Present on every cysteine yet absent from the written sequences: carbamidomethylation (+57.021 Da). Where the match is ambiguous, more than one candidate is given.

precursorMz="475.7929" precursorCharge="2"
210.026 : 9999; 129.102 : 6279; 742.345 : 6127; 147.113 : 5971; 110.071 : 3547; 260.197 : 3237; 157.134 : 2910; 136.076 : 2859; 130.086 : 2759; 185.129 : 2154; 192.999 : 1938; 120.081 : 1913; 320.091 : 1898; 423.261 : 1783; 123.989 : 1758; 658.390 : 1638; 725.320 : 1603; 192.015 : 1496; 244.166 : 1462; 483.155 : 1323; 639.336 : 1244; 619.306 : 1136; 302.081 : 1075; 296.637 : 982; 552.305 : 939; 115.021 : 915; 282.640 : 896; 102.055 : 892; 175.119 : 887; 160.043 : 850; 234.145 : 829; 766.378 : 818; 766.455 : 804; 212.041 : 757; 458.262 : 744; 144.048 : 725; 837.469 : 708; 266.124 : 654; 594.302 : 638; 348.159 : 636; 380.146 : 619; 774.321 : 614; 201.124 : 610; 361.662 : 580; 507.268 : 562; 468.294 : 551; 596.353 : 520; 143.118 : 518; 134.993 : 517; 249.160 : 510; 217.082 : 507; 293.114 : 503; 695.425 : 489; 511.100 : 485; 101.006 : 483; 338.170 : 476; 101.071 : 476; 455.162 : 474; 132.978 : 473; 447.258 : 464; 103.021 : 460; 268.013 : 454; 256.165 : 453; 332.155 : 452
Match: LAAVQHALK
Probability correct: 0.99
PTMs: none
Elemental formula: C43H75N13O11
Explained intensity: 33%
Bonds covered: 6 of 8
Neutral mass: 949.571 Da
Explained peaks: imm Q = 101.071, imm H = 110.071, y1-H2O = 129.102, y1-NH3 = 130.086, y1 = 147.113, a2 = 157.134, b2 = 185.129, b3 = 256.165, y2 = 260.197, y4 = 468.294, y5 = 596.353, y6 = 695.425, y7 = 766.455

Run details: Source species: Bombyx mori. Digestion: trypsin. Mass spectrometer Orbitrap Exploris 480, fragmentation HCD.